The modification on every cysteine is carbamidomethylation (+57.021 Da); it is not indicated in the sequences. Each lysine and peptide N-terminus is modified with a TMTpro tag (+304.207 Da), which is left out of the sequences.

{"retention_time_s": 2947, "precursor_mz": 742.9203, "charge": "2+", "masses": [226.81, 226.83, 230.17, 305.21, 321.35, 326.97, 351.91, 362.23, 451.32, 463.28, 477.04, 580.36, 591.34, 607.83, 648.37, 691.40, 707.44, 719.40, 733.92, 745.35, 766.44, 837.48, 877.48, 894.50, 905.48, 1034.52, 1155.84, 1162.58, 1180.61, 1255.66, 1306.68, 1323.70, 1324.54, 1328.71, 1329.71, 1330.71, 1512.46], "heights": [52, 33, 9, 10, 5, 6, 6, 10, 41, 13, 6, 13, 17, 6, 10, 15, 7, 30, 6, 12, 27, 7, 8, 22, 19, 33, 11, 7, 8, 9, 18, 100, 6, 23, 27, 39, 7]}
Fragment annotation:
- y1+, 451.32
- y2+, 580.36
- y3+, 766.44
- y4+, 837.48
- y5+, 894.50
- b1+, 362.23
- b2+, 463.28
- b3+, 591.34
- b4+, 648.37
- b5+, 719.40
- b6+, 905.48
- b7+, 1034.52
- y5-NH3+, 877.48
- prec-H2O++, 733.92
- intact tag, 305.21
Call: GTQGAWEK
Est. probability: 0.99
Intensity explained: 39%
Source protein: Alkylphosphonate ABC tranporter (phoD, Q6MPJ4)
Location: 199-206
Organism: Bdellovibrio bacteriovorus
Measured neutral mass: 1483.826 Da

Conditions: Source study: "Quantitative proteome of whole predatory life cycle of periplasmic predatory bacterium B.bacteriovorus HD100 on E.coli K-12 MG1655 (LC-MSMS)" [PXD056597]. Sample species: Bdellovibrio bacteriovorus HD100. Sample details: strain: HD100 and K-12 MG1655; material: cell pellet; genotype: wild type; medium: Ca/HEPES buffer. Protease: trypsin. Measured on Orbitrap Fusion Lumos.